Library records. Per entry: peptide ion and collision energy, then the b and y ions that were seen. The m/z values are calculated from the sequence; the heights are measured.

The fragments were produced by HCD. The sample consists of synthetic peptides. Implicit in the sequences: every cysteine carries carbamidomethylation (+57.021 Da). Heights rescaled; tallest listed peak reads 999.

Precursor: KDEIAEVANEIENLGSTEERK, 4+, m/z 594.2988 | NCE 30
147.113	94	y1
303.214	85	y2
343.671	94	b6++
375.193	38	y6++
393.206	97	b7++
403.704	83	y7++
425.889	32	y11+++
428.724	31	b8++
432.257	65	y3
460.246	94	y8++
485.746	28	b9++
486.256	86	b4
517.267	250	y9++
550.267	114	b10++
557.293	179	b5
561.299	32	y4
581.789	999	y10++
638.331	951	y11++
662.347	88	y5
686.336	783	b6
702.852	475	y12++
743.361	67	b20+++
749.364	132	y20+++
749.379	132	y6
759.873	947	y13++
785.404	563	b7
795.392	523	y14++
806.400	515	y7
844.926	52	y15++
856.441	190	b8
919.484	118	y8
970.484	78	b9
1033.527	138	y9
1099.527	48	b10
1162.570	128	y10

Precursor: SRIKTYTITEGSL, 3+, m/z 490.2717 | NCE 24
132.102	999	y1
219.134	356	y2
244.140	21	b2
276.155	48	y3
357.224	35	b3
375.219	15	b6++
405.198	8	y4
425.743	32	b7++
482.285	64	b8++
485.319	22	b4
532.809	112	b9++
597.330	240	b10++
619.330	28	y6
625.841	560	b11++
669.357	531	b12++
749.430	14	b6
850.478	13	b7
963.562	36	b8

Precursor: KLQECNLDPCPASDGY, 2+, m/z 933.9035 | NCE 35
182.081	265	y1
239.103	375	y2
354.130	73	y3
370.245	170	b3
441.162	122	y4
499.287	86	b4
512.199	43	y5
609.251	850	y6
659.318	69	b5
769.282	56	y7
773.361	93	b6
866.335	148	y8
886.445	239	b7
1001.472	999	b8
1258.555	230	b10

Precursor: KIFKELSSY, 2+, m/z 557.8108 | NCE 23
182.081	280	y1
242.186	182	b2
269.113	393	y2
356.145	136	y3
389.255	101	b3
423.758	55	b7++
467.274	289	b8++
469.229	38	y4
493.763	16	y8++
517.350	70	b4
598.272	58	y5
646.392	61	b5
726.367	131	y6
759.476	218	b6
846.508	279	b7
873.435	999	y7
933.540	175	b8
986.519	682	y8

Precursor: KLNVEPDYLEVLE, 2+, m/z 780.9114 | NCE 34
148.060	476	y1
242.186	26	b2
261.145	999	y2
356.229	46	b3
360.213	55	y3
398.714	30	b7++
455.298	177	b4
480.245	143	b8++
536.787	160	b9++
584.340	418	b5
601.309	194	b10++
650.843	16	b11++
681.393	10	b6
796.420	323	b7
959.483	790	b8
1072.567	357	b9
1201.610	823	b10
1300.678	261	b11

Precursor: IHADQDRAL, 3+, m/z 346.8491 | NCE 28
126.079	4	b2++
132.102	280	y1
203.139	77	y2
219.111	63	b4++
251.150	999	b2
322.187	314	b3
359.240	581	y3
418.704	197	b7++
437.214	358	b4
463.228	24	y8++
474.267	855	y4
565.273	28	b5
602.326	23	y5
717.353	12	y6
788.390	8	y7

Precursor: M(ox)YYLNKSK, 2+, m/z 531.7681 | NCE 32
147.113	577	y1
234.145	301	y2
311.106	419	b2
362.240	158	y3
376.719	83	y6++
458.250	72	y7++
474.169	319	b3
476.283	385	y4
589.367	574	y5
701.296	30	b5
752.430	999	y6
915.493	175	y7
916.423	103	b7

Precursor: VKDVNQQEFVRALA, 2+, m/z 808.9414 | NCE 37
228.171	247	b2
343.198	743	b3
430.277	338	y4
442.266	155	b4
529.346	120	y5
556.309	88	b5
676.414	402	y6
759.407	75	y13++
805.457	377	y7
933.515	539	y8
1061.574	516	y9
1088.537	79	b9
1175.617	999	y10
1274.685	517	y11
1389.712	797	y12

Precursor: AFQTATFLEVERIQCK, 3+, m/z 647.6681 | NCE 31
147.113	283	y1
219.113	545	b2
307.143	472	y2
347.171	176	b3
435.202	116	y3
448.219	65	b4
466.753	87	y7++
531.274	239	y8++
548.286	122	y4
587.816	519	y9++
661.350	623	y10++
704.387	242	y5
711.874	753	y11++
747.393	649	y12++
797.917	999	y13++
833.430	323	y6
861.946	502	y14++
932.498	409	y7
935.480	29	y15++
1009.499	32	b9
1061.541	566	y8
1174.625	342	y9
1321.693	198	y10
1422.741	134	y11
1493.778	40	y12

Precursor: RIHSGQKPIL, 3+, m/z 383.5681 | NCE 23
132.102	751	y1
204.129	814	b3++
245.186	96	y2
247.645	444	b4++
270.192	291	b2
276.156	140	b5++
299.700	10	y5++
328.211	20	y6++
340.185	151	b6++
342.239	225	y3
371.727	84	y7++
404.233	523	b7++
407.251	876	b3
440.256	44	y8++
452.759	410	b8++
470.334	149	y4
494.283	61	b4
509.301	999	b9++
551.305	66	b5
598.392	77	y5
655.414	269	y6
679.363	282	b6
742.446	232	y7
807.458	153	b7

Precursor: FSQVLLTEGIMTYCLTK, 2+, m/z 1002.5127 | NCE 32
147.113	165	y1
235.108	141	b2
248.160	214	y2
361.245	108	y3
363.166	659	b3
462.235	469	b4
521.275	653	y4
575.319	308	b5
684.339	336	y5
785.386	407	y6
916.427	441	y7
975.515	65	b9
1029.511	195	y8
1086.532	772	y9
1215.575	436	y10
1316.622	999	y11
1429.707	728	y12
1542.791	414	y13
1641.859	156	y14